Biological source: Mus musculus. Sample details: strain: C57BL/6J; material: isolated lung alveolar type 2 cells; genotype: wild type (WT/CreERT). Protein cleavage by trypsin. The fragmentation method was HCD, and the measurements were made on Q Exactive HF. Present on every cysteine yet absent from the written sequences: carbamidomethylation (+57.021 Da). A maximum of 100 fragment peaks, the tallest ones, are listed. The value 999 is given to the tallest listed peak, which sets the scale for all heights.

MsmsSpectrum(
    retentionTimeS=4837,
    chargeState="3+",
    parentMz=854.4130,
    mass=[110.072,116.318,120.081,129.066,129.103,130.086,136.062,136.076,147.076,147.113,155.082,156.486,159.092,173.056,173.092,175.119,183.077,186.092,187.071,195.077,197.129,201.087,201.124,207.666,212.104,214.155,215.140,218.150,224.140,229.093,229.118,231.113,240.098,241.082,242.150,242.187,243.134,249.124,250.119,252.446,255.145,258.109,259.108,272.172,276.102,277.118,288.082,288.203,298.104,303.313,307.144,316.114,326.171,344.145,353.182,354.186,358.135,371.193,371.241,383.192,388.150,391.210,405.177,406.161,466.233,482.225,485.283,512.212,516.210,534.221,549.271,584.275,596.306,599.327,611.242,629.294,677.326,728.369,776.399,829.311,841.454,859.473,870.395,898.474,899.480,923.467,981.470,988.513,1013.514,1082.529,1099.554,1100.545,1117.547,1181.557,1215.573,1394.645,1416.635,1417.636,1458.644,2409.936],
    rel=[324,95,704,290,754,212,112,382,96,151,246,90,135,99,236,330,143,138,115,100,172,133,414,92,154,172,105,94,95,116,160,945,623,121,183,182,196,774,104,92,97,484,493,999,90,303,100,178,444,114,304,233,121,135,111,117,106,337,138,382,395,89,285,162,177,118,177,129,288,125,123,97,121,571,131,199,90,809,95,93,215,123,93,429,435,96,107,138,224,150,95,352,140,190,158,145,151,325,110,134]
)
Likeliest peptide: EFEQIEQLKSDDSNGIENNVPR
Confidence in the match: 0.99
PTMs: none; Formula: C107H169N31O42; Mass error: +5.1 ppm; Matched intensity: 39%; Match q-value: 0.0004; Protein: Embigin (Emb, P21995); Protein positions: 300-321; Protein's organism: Mus musculus; Neutral mass: 2560.217 Da; Order taken from the database: E1-F2, I5-K9, S10-D12, S13-N14
Peak labels: [(175.119, "y1+"), (272.172, "y2+"), (371.241, "y3+"), (485.283, "y4+"), (599.327, "y5+"), (728.369, "y6+"), (841.454, "y7+"), (898.474, "y8+"), (1099.554, "y10+"), (1416.635, "y13+"), (277.118, "b2+"), (406.161, "b3+"), (534.221, "b4+"), (255.145, "y2-NH3+"), (1082.529, "y10-NH3+"), (259.108, "b2-H2O+"), (388.150, "b3-H2O+"), (516.210, "b4-H2O+"), (629.294, "b5-H2O+"), (249.124, "a2+"), (353.182, "EQI-H2O internal"), (358.135, "ENN internal"), (371.193, "EQI internal"), (405.177, "FEQ internal"), (120.081, "imm. F"), (899.480, "y8+ iso1")]